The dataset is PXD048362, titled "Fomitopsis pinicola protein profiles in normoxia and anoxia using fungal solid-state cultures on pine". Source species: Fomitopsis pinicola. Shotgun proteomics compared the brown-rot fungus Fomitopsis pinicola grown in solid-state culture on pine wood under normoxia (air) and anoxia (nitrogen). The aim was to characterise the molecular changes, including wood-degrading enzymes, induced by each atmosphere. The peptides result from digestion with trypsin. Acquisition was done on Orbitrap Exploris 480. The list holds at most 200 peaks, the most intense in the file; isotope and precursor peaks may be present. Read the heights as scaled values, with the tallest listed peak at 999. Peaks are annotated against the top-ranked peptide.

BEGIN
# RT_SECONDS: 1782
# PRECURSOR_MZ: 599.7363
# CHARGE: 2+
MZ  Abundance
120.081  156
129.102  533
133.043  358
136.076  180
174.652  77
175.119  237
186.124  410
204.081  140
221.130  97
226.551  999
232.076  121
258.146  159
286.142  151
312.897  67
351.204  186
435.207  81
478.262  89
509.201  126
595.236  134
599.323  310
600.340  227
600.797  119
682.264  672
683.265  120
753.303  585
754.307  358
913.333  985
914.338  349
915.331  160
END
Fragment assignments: 133.043 [immonium C(cam)], 175.119 [y1], 204.081 [int. C(cam)A-CO], 232.076 [int. C(cam)A], 258.146 [a3], 286.142 [b3], 435.207 [y3], 595.236 [y4], 682.264 [y5], 683.265 [y5 isotope], 753.303 [y6], 754.307 [y6 isotope], 913.333 [y7], 914.338 [y7 isotope]
Candidate: DGLC(cam)ASC(cam)MER - confident
Modified residues: carbamidomethylation on C4 and carbamidomethylation on C7
Chemical formula: C44H75N15O18S3
Theoretical neutral mass: 1197.4577 Da
Precursor mass error: +0.3 ppm
Explained intensity: 54%
Source protein: Lysophospholipase (FOMPIDRAFT_1017327, S8FBN5)